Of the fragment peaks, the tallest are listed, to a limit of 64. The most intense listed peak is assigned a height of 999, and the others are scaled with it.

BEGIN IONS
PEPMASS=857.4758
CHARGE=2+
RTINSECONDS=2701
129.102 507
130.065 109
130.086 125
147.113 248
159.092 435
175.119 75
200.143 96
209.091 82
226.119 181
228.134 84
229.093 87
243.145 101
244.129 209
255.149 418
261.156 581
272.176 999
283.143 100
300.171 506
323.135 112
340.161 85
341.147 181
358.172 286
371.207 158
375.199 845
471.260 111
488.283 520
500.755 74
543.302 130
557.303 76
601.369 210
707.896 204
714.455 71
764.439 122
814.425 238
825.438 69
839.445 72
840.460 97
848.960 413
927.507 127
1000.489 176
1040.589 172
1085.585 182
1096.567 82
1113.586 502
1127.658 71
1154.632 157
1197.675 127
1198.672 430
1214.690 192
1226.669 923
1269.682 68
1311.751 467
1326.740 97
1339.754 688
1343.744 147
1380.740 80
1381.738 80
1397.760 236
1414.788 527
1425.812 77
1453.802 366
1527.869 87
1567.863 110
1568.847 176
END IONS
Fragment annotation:
ion	m/z
y1	147.113
y2	261.156
y3	375.199
y4	488.283
y5	601.369
y6	714.455
y9	1127.658
y10	1214.690
y11	1343.744
y12	1414.788
y12 2+	707.896
y13	1527.869
y13 2+	764.439
b2	300.171
b3	371.207
b7	814.425
b8	1000.489
b8 2+	500.755
b9	1113.586
b9 2+	557.303
b10	1226.669
b11	1339.754
b12	1453.802
b13	1567.863
y1-H2O	129.102
y1-NH3	130.086
y2-H2O	243.145
y2-NH3	244.129
y3-NH3	358.172
y4-NH3	471.260
y10-NH3	1197.675
y12-NH3	1397.760
b9-NH3	1096.567
a2	272.176
a9	1085.585
a10	1198.672
a11	1311.751
precursor-NH3 2+	848.960
int. IN	228.134
int. NN	229.093
imm(W)	159.092
Potential peptides:
#1 WLAESARWLIINNK - 99%
Mods: none; Elemental formula: C80H124N22O20; Calculated mass: 1712.9362 Da; Matched intensity: 82%; Bond coverage: 12 of 13; Observed mass: 1712.937 Da; Order taken from the database: A6-R7

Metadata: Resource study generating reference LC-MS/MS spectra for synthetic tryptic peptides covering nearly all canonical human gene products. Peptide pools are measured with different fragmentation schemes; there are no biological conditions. Conditions of this sample: run type: standard. The data were collected using HCD fragmentation. Origin: chemical peptide synthesis.